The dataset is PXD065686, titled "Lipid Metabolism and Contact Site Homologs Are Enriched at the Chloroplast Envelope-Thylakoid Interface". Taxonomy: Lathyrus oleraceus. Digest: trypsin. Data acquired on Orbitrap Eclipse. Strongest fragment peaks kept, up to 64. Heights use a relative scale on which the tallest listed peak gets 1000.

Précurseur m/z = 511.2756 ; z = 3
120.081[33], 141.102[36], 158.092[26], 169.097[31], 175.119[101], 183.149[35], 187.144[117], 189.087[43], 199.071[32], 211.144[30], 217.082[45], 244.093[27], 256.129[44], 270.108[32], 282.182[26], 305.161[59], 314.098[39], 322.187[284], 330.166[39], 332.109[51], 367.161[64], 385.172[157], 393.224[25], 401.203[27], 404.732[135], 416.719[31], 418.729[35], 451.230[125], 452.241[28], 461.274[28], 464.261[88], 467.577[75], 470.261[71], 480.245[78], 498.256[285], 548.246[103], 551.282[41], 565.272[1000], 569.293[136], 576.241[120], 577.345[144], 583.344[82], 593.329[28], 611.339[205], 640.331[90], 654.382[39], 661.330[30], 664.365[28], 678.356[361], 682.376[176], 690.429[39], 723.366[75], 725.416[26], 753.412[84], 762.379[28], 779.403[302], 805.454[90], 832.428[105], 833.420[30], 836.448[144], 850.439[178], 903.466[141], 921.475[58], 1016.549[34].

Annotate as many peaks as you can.
175.119 -> y1 +R; 322.187 -> y2 +F; 451.230 -> y3 +E; 565.272 -> y4 +N; 678.356 -> y5 +I; 779.403 -> y6 +T; 850.439 -> y7 +A; 921.475 -> y8 +A; 211.144 -> b2 +LP; 282.182 -> b3 +A; 498.256 -> b5 +SE; 611.339 -> b6 +I; 682.376 -> b7 +A; 753.412 -> b8 +A; 158.092 -> y1-NH3; 305.161 -> y2-NH3; 548.246 -> y4-NH3; 762.379 -> y6-NH3; 832.428 -> y7-H2O; 833.420 -> y7-NH3; 416.719 -> y7-H2O^2; 903.466 -> y8-H2O; 452.241 -> y8-H2O^2; 1016.549 -> y9-H2O; 480.245 -> b5-H2O; 593.329 -> b6-H2O; 664.365 -> b7-H2O; 836.448 -> b9-H2O; 183.149 -> a2; 470.261 -> a5; 583.344 -> a6; 654.382 -> a7; 725.416 -> a8; 141.102 -> int(PA-CO); 169.097 -> int(PA); 244.093 -> int(NE); 256.129 -> int(PAS); 330.166 -> int(SEI); 385.172 -> int(PASE); 401.203 -> int(ASEI); 569.293 -> int(PASEIA); 120.081 -> Imm-F

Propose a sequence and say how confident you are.
LPASEIAATINEFR
Confidence: 0.99
Likely also present: DTDILAAFR/2 at m/z 511.27, with 217.082 -> b2; 332.109 -> b3; 393.224 -> y3; 464.261 -> y4; 577.345 -> y5; 690.429 -> y6; 805.454 -> y7